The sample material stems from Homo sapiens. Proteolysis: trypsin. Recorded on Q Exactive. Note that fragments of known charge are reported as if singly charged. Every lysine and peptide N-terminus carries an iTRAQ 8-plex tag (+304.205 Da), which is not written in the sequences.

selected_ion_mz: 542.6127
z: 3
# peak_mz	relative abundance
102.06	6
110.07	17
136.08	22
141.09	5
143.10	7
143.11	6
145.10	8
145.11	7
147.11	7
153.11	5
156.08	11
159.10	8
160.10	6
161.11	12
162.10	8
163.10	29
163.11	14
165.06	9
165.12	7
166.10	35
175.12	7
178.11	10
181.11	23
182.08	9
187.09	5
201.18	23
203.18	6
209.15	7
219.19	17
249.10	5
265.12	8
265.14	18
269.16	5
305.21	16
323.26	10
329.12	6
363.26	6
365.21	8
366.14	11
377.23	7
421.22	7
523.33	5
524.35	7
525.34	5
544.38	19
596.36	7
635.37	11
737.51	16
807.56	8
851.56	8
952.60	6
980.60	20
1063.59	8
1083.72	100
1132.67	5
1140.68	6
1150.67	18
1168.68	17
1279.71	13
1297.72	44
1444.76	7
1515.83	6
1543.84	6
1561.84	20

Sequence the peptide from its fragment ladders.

Neutral precursor mass: 1624.816 Da, from m/z 542.6127 at charge 3+.

With a proton (1.007) as the starting point, the b ladder from the N-terminus reads:
b1 737.51: +736.50 = K(+304.21) with the terminal +304.21
b(n) 851.56: +114.05 = a mass that would fit N, or G + G
b(n) 980.60: +129.04 = E
b(n) 1168.68: +188.08 = possibly G + M, or S + T (order not shown)
b(n) 1297.72: +129.04 = E
b(n) 1444.76: +147.04 = M(+15.99)
The last b ion falls 163.05 short of MH+ minus water, which corresponds to Y

These steps get as far as K<114.05>E<188.08>EM[Oxidation]Y, leaving the gaps open.

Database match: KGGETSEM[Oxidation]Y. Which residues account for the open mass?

Gap 114.05 -> GG (114.043)
Gap 188.08 -> TS (188.080)
Calculated mass 1624.823 Da; observed 1624.816 Da.

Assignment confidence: 99%
Labelled peaks: b7 1297.72, immonium Y 136.08, b4 980.60, b6-H2O 1150.67, b6 1168.68, tag ion 305.21, b1 737.51, b7-H2O 1279.71, y1 182.08, b3 851.56, b8 1444.76, a6 1140.68, immonium E 102.06, y2 329.12